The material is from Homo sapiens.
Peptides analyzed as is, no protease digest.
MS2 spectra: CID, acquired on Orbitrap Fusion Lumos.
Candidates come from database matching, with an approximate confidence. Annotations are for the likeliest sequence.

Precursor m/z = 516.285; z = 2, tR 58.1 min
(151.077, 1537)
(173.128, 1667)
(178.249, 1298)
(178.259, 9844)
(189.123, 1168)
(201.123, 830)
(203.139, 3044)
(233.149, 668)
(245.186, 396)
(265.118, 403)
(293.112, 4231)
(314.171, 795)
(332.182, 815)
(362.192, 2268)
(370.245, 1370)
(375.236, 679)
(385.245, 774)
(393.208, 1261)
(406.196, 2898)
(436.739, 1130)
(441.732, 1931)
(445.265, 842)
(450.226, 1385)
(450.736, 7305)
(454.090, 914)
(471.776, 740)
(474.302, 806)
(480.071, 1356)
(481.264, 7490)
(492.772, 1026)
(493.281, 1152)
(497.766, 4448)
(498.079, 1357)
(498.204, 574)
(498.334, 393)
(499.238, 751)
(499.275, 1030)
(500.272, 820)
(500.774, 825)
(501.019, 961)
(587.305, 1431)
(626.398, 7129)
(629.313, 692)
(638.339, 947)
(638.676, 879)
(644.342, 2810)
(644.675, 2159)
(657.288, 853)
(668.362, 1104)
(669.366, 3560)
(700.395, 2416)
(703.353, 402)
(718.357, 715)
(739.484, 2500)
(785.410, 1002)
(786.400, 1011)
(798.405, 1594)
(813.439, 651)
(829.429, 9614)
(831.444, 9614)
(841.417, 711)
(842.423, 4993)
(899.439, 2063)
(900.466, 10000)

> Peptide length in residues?
9 residues.

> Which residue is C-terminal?
Leucine or isoleucine [L/I].

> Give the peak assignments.
  203.14 y2+ +AL
  332.18 y3+ +E
  445.27 y4+ +L
  703.35 y6+ +EE
  831.44 y7+ +K
  201.12 b2+ +SI
  587.31 b5+ +KEE
  829.43 b7+ +LE
  900.47 b8+ +A
  450.74 b8++
  314.17 y3-H2O+
  813.44 y7-H2O+
  441.73 b8-H2O++
  173.13 a2+
  500.27 int(IKEE)

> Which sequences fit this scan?
#1 SIKEELEAL (0.99)

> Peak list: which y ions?
y2, y3, y4, y6 and y7.

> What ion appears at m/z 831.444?
The peak at m/z 831.444 comes from y7+, that is, the last 7 residues (KEELEAL), charge 1+.

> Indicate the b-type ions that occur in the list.
b2, b5, b7 and b8.

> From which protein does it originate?
Dihydropyrimidinase-related protein 4 (DPYSL4, O14531), residues 147 to 155.